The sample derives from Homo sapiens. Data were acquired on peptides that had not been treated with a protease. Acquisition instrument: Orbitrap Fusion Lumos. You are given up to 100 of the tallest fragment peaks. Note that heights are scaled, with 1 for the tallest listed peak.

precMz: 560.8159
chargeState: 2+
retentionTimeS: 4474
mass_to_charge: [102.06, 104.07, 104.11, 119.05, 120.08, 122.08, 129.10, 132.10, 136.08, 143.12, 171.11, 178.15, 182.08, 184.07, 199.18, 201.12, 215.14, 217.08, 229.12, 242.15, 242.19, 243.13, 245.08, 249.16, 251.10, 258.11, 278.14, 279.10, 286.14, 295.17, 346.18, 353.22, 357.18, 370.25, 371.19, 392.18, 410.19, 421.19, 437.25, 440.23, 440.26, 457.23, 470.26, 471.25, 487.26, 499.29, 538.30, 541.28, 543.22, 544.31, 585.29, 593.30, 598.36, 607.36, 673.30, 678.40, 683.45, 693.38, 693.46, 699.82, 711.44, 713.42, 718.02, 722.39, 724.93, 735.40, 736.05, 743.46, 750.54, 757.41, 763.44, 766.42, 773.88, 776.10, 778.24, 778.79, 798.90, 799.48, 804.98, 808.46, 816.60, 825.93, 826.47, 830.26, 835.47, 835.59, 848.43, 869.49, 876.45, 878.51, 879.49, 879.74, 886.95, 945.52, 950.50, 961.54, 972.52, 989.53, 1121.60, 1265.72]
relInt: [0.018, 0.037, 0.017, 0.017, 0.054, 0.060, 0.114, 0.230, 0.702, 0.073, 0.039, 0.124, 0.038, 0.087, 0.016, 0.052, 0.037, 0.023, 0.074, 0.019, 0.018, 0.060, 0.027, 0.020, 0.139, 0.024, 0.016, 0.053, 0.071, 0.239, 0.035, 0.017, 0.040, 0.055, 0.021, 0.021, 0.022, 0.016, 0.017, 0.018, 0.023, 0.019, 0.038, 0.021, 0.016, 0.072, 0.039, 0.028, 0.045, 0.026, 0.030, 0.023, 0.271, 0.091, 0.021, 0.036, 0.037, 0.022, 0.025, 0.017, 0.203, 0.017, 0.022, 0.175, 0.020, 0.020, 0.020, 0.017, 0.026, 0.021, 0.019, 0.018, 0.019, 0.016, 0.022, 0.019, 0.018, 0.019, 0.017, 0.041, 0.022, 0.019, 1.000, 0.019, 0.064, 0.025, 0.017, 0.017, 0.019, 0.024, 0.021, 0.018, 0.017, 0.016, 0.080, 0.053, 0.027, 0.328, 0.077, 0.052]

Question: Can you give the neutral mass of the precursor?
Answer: The neutral mass is 1119.617 Da, from (m/z − 1.00728) × 2.

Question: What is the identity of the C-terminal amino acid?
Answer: Leucine or isoleucine (L/I)

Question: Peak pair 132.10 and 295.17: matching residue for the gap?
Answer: Observed 163.07, residue mass 163.06, matched to tyrosine (Y).

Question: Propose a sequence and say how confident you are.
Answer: KLQEVLDYL [99%]

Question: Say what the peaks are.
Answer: [(132.10, "y1+"), (295.17, "y2+"), (410.19, "y3+"), (242.19, "b2+"), (370.25, "b3+"), (499.29, "b4+"), (598.36, "b5+"), (711.44, "b6+"), (826.47, "b7+"), (989.53, "b8+"), (392.18, "y3-H2O+"), (353.22, "b3-NH3+"), (808.46, "b7-H2O+"), (683.45, "a6+"), (961.54, "a8+"), (201.12, "int(EV-CO)"), (229.12, "int(EV)"), (242.15, "int(LQ)"), (251.10, "int(DY-CO)"), (258.11, "int(QE)"), (279.10, "int(DY)"), (357.18, "int(QEV)"), (371.19, "int(LQE)"), (457.23, "int(EVLD)"), (470.26, "int(LQEV)"), (102.06, "imm(E)"), (136.08, "imm(Y)")]

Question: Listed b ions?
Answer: b2, b3, b4, b5, b6, b7 and b8.